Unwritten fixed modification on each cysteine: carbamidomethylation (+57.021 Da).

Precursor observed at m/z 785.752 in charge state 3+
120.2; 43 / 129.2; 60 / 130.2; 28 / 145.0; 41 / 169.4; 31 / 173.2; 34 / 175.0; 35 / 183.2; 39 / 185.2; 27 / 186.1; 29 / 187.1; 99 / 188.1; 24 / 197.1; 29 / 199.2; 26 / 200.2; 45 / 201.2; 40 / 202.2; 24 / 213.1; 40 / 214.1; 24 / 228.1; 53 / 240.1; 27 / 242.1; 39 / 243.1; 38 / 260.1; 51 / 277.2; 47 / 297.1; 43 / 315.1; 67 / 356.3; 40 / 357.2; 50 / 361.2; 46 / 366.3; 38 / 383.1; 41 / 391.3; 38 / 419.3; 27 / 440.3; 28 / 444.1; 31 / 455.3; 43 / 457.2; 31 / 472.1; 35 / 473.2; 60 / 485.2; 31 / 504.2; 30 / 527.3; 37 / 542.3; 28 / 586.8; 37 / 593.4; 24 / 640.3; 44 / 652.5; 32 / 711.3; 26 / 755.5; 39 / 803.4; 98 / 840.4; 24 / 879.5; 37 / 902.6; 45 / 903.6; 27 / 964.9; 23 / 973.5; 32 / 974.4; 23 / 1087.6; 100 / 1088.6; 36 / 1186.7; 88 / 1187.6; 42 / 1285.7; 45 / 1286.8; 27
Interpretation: GAGEIGIVGSASAVVNAVYHATGVR
How sure: 0.99
Molecular formula: C102H167N31O33 | Monoisotopic mass: 2354.2343 Da | Explained intensity: 36% | Backbone bonds with an ion: 14 of 24 | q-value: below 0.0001 | Organism: Mycolicibacterium smegmatis
Fragment ions: 175.0: y1 +R; 640.3: y6; 803.4: y7 +Y; 902.6: y8 +V; 973.5: y9 +A; 1087.6: y10 +N; 1186.7: y11 +V; 1285.7: y12 +V; 879.5: y18^2+; 586.8: y18^3+; 964.9: y20^2+ +GI; 129.2: b2 +GA; 186.1: b3 +G; 315.1: b4 +E; 485.2: b6 +IG; 903.6: y8 13C; 974.4: y9 13C; 1088.6: y10 13C; 1187.6: y11 13C; 1286.8: y12 13C

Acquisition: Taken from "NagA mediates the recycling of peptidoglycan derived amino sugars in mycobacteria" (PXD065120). Organism(s): Mycolicibacterium smegmatis. Conditions of this sample: material: whole cells; medium: Middlebrook 7H9; time: mid-exponential phase (OD600 0.8); genotype: nagA deletion mutant. The proteins were cleaved with trypsin. MS used: Orbitrap Fusion. Expect fragment mass errors of up to 0.5 m/z.